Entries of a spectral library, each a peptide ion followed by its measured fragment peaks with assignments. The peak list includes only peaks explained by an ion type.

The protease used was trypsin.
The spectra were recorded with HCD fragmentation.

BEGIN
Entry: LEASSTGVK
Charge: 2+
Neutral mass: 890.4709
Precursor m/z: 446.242
m/e        RA (%)     label
649.354    100        y7
215.140    95         a2
147.113    44         y1
243.135    42         b2
778.395    42         y8
129.103    40         y1-H2O
578.317    23         y6
130.087    22         y1-NH3
303.204    21         y3
159.077    14         int(AS)
404.253    13         y4
491.287    11         y5
760.385    11         y8-H2O
246.183    8          y2
631.343    7          y7-H2O
258.147    6          int(TGV)
141.067    4          int(AS-H2O)
201.088    3          int(EA)
END
Assignment confidence: very high

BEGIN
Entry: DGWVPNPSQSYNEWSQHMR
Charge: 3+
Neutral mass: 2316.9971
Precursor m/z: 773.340
m/e        RA (%)     label
159.092    100        Imm-W
359.136    37         b3
825.362    25         y13++
212.104    23         int(PN)
1337.575   19         y10
175.120    16         y1
844.391    13         y6
136.076    12         Imm-Y
658.310    11         y5
1087.479   11         y8
930.911    10         y15++
110.072    10         Imm-H
1649.724   9          y13
1250.543   8          y9
341.124    7          b3-H2O
184.109    7          int(PN-CO)
973.434    7          y7
816.854    7          y13-NH3++
443.222    7          y3
1465.633   5          y11
306.160    5          y2
922.402    4          y15-NH3++
END
Assignment confidence: very high

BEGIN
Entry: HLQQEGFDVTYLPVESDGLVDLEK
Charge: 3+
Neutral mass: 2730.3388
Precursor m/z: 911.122
m/e        RA (%)     label
136.076    100        Imm-Y
1300.663   53         y12
120.081    42         Imm-F
1137.536   31         b10-H2O
129.103    29         y1-H2O
183.150    28         int(LP-CO)
955.430    28         b8
169.134    23         int(PV-CO)
110.072    20         Imm-H
197.129    18         int(PV)
211.145    16         int(LP)
1104.547   16         y10
147.113    15         y1
1155.548   15         b10
569.272    15         b10-H2O++
840.400    13         b7
773.448    12         y7
1318.611   12         b11
975.504    12         y9
1054.501   11         b9
650.837    11         y12++
913.455    11         b16-H2O++
693.335    11         b6
636.315    10         b5
578.279    9          b10++
504.270    9          y4
1431.702   9          b12
201.124    8          int(VT)
326.174    8          int(PVE)
130.087    8          y1-NH3
603.340    7          y5
183.116    7          int(VT-H2O)
245.129    6          b4-H2O++
1203.613   6          y11
507.271    5          b4
173.129    5          int(VT-CO)
478.219    5          b8++
130.066    5          y2-NH3++
888.478    5          y8
251.152    5          b2
END
Assignment confidence: very high

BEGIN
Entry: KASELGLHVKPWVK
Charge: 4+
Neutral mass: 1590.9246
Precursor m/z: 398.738
m/e        RA (%)     label
129.103    100        y1-H2O
110.072    85         Imm-H
147.114    56         y1
447.273    37         y7++
529.317    35         y4
130.087    33         y1-NH3
246.182    19         y2
189.088    18         int(SE-CO)
308.173    18         int(GLH)
532.328    18         y9++
416.217    17         b4
588.867    17         y10++
298.519    17         y7+++
756.484    17         y6
657.412    16         y5
237.135    13         int(HV)
131.082    13         int(AS-CO)
251.152    13         int(LH)
284.141    13         int(PW)
217.084    13         int(SE)
696.909    10         y12++
143.119    10         int(LG-CO)
159.077    9          int(AS)
407.242    9          int(GLHV)
141.067    9          int(AS-H2O)
511.305    8          y4-H2O
265.161    8          y4++
394.484    8          parent-NH3++++
209.141    8          int(HV-CO)
644.383    7          y11-H2O++
287.174    7          b3
200.140    6          b2
503.815    6          y8++
183.114    6          b2-NH3
171.114    6          int(LG)
END
Assignment confidence: very high